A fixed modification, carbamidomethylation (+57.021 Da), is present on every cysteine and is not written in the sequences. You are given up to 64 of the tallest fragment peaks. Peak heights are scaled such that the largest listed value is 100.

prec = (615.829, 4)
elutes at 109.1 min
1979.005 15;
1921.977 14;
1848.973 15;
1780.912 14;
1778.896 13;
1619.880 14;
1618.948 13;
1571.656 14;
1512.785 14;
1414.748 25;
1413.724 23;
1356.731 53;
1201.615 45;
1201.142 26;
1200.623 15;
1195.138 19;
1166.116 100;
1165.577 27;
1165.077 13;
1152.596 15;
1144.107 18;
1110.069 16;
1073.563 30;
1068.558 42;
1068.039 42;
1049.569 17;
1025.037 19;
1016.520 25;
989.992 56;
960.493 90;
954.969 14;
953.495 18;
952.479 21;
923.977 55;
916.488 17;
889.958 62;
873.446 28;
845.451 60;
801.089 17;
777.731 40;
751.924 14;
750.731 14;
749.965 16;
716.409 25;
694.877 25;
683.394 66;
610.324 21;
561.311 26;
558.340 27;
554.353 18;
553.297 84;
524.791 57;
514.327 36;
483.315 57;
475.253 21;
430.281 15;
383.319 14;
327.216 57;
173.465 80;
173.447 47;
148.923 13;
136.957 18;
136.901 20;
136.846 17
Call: ILWQGTEDLSVPGVEHEARVPK
Chance of being right: 99%
Calculated mass: 2459.2809 Da; Explained intensity: 61%; Backbone bonds with an ion: 15 of 21; Protein: Retinal rod rhodopsin-sensitive cGMP 3',5'-cyclic phosphodiesterase subunit delta (Pde6d, O55057); Position in protein: 30-51; Taxon: Mus musculus
Identified fragments: 327.216 z3; 430.281 c3; 475.253 z8++; 483.315 z4; 524.791 z9++; 553.297 z10++; 554.353 z5; 558.340 c4; 683.394 z6; 694.877 z13++; 716.409 c6; 777.731 c21+++; 845.451 c7; 873.446 z16++; 889.958 c16++; 923.977 z17++; 952.479 z18++; 960.493 c8; 989.992 c18++; 1016.520 z19++; 1049.569 z9+H; 1068.039 c19++; 1073.563 c9; 1166.116 c21++; 1356.731 c12; 1413.724 c13; 1512.785 c14; 1778.896 c16; 1979.005 c18

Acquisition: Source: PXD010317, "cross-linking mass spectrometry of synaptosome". The analysed material came from Mus musculus. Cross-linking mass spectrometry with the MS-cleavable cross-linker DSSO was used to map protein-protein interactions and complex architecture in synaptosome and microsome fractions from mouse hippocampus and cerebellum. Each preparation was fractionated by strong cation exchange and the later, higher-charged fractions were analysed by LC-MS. Recorded for this sample: run type: fraction series; strain: C57BL/6; material: cerebellum; extract: synaptosome fraction; treatment: DSSO cross-linking; fraction: SCX fraction 18. Proteins were cut into peptides with trypsin. Spectra were recorded on LTQ Orbitrap Elite using ETD fragmentation.